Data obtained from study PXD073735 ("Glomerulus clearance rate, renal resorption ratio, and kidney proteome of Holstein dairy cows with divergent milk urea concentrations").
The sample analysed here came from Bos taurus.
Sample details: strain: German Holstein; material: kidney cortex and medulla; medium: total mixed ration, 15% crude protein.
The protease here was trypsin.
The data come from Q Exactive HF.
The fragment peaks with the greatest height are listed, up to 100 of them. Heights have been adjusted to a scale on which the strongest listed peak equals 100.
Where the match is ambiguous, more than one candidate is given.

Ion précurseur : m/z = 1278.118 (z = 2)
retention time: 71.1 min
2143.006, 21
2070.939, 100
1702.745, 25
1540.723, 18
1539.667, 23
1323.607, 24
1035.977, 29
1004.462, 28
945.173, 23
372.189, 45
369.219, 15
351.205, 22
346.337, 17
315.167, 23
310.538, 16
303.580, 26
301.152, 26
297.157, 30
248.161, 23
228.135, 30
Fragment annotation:
m/z 248.16: y2 +TK
m/z 1004.46: y8
m/z 1323.61: y11 +TAF
m/z 1539.67: y13 +SE
m/z 1702.75: y14 +Y
m/z 2070.94: y18
m/z 1035.98: y18²⁺
m/z 228.14: b2 +IN
m/z 315.17: b3 +S
m/z 297.16: b3-H2O
m/z 301.15: int NSV
m/z 372.19: int NSVA
Call: INSVAPGTIYSETAFSN(deam)YDYLTK
How sure: 0.75
Next best: n/a
Neutral mass: 2554.221 Da